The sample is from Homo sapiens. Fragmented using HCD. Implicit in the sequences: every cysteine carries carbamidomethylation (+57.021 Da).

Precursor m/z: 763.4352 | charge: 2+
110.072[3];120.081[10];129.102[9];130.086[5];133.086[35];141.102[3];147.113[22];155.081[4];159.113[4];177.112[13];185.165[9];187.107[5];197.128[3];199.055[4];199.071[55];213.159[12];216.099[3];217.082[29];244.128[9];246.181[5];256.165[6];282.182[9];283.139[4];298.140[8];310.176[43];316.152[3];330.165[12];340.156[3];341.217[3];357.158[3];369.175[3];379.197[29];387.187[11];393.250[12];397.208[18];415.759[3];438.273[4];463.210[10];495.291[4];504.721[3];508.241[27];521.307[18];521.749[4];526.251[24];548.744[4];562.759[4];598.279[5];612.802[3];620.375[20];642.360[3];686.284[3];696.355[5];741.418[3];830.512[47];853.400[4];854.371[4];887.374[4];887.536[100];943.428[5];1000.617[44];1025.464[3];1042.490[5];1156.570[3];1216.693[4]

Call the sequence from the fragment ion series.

The neutral mass of the precursor (m/z 763.4352, 2+) is 1524.856 Da.

The y series goes from the C-terminus, and its starting value is water plus a proton (19.018):
y1 147.113: +128.095 = K
y2 246.181: +99.068 = V
y3 393.250: +147.069 = F
y4 521.307: +128.057 = Q
y5 620.375: +99.068 = V
y7 830.512: +210.137 = a gap (could be L/I + P, in either order)
y8 887.536: +57.024 = G
y9 1000.617: +113.081 = L/I
y11 1216.693: +216.076 = a gap (could be D + T, or E + S, in either order)
What is left from the last y ion to MH+: 309.17 = a stretch of undetermined residues

b series read N-terminus first; origin at a proton (1.007):
b 310.176: +309.169 = a stretch of undetermined residues
b 397.208: +87.032 = S
b 526.251: +129.043 = E
b 696.355: +170.104 = a gap (could be A + V, or G + L/I, in either order)

Sequence with mass gaps: {309.169}SELG{210.137}VQFVK. L is written for L/I.

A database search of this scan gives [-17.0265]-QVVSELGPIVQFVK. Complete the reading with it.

309.169 = [-17.0265]-QVV (calculated 309.169)
210.137 = PI (calculated 210.137)
Calculated mass 1524.855 Da; observed 1524.856 Da.

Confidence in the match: 99%
Peak identities:
147.113 → y1
246.181 → y2
393.250 → y3
521.307 → y4
620.375 → y5
830.512 → y7
415.759 → y7^2+
887.536 → y8
1000.617 → y9
1216.693 → y11
310.176 → b3
397.208 → b4
526.251 → b5
696.355 → b7
129.102 → y1-H2O
130.086 → y1-NH3
379.197 → b4-H2O
508.241 → b5-H2O
282.182 → a3
155.081 → internal GP
159.113 → internal VS-CO
185.165 → internal IV-CO
187.107 → internal VS
199.071 → internal SE-H2O
213.159 → internal IV
217.082 → internal SE
298.140 → internal VSE-H2O
316.152 → internal VSE
330.165 → internal SEL
341.217 → internal IVQ
387.187 → internal SELG
438.273 → internal PIVQ
120.081 → imm. F